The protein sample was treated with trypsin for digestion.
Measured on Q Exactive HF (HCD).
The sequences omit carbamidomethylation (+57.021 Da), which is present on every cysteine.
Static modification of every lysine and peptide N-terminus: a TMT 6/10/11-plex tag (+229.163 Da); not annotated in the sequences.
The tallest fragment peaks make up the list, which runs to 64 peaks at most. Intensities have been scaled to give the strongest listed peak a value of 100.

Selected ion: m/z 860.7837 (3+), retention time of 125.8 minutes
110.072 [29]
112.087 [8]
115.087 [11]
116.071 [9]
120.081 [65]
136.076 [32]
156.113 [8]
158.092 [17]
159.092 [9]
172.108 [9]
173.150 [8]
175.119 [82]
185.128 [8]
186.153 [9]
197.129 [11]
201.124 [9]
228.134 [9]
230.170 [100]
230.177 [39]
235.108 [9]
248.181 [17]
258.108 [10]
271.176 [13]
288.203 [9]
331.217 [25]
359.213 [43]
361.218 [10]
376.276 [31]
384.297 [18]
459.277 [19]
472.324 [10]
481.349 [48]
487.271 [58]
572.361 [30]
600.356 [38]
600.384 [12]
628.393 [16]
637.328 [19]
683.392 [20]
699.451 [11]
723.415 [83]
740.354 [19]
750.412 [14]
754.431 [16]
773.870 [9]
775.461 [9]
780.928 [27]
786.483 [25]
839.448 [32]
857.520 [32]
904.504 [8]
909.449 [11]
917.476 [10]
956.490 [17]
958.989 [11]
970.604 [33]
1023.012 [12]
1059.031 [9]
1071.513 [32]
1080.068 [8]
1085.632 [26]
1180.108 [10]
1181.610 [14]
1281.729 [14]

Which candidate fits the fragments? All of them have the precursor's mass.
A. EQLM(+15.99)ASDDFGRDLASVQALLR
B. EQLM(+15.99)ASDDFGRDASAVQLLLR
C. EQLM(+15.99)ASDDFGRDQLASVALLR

A, i.e. EQLM(+15.99)ASDDFGRDLASVQALLR. Counting the matched b and y ions gives 15 for A, 10 for B and 11 for C.

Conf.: very strong, 99%
Peak labels:
immonium R-17	112.087
immonium F	120.081
y1-17	158.092
y1	175.119
int LA	185.128
int VQ	228.134
tag ion	230.170
y2-17	271.176
y2	288.203
a1	331.217
b1	359.213
a2	459.277
y4	472.324
b2	487.271
a3	572.361
b3	600.356
y5	600.384
b4-64	683.392
y6	699.451
y13(2+)	723.415
b5-64	754.431
y14(2+)	780.928
y7	786.483
prec-64(3+)	839.448
y8	857.520
y17(2+)	917.476
b7-64	956.490
y9	970.604
b8-64	1071.513
y10	1085.632
y12-17	1281.729